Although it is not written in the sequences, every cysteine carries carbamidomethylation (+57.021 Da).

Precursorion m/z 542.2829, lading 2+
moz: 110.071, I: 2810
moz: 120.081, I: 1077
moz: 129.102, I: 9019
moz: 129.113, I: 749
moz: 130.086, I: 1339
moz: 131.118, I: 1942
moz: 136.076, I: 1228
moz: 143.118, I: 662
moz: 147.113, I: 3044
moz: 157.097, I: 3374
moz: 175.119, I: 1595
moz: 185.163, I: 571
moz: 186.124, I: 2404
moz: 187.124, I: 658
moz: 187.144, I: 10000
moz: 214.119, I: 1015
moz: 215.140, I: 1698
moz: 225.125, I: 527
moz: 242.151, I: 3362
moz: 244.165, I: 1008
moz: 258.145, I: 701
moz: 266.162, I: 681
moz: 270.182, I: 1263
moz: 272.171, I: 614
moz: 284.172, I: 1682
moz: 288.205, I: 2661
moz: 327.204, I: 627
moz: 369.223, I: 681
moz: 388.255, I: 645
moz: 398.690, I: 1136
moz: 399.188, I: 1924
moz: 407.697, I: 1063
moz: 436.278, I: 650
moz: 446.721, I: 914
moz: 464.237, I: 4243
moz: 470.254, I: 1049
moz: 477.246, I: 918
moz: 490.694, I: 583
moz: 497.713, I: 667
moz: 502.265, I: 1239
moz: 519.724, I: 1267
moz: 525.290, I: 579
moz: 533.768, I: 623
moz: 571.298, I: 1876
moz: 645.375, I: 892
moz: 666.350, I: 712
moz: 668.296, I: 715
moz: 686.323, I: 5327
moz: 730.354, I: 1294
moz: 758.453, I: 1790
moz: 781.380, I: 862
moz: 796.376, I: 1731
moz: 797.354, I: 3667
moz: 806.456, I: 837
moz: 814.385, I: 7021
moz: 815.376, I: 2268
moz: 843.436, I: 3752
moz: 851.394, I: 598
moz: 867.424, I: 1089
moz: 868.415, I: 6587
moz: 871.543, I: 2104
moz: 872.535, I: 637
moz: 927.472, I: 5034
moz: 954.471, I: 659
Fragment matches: 110.071 = H immonium, 129.102 = a2, 130.086 = y1-NH3, 147.113 = y1, 157.097 = b2, 242.151 = int. IQ, 266.162 = y2-H2O, 270.182 = b3, 284.172 = y2, 398.690 = y6-H2O^2, 399.188 = y6-NH3^2, 407.697 = y6^2, 464.237 = y7^2, 470.254 = y3, 533.768 = prec-NH3^2, 571.298 = y4, 686.323 = y5, 796.376 = y6-H2O, 797.354 = y6-NH3, 814.385 = y6, 927.472 = y7
Hits:
1. GVIQDTWHK [very high, 99%]
Elemental formula: C49H74N14O14
Explained intensity: 49%
Backbone bonds with an ion: 7 of 8
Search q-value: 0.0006
Protein: Ribosome-binding protein 1 (Rrbp1, Q99PL5)
Location: 882-890
Species: Mus musculus
Measured neutral mass: 1082.551 Da
Cleavage: one end was not made by the enzyme
Order taken from the database: G1-V2

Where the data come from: Organism: Mus musculus. Conditions of this sample: material: primary myoblasts; genotype: floxed control (Tnf flox); time: 2 days differentiation; extract: cytoplasmic protein fraction. Proteins were subjected to digestion with trypsin. Instrument: Orbitrap Exploris 480 (fragmentation by HCD).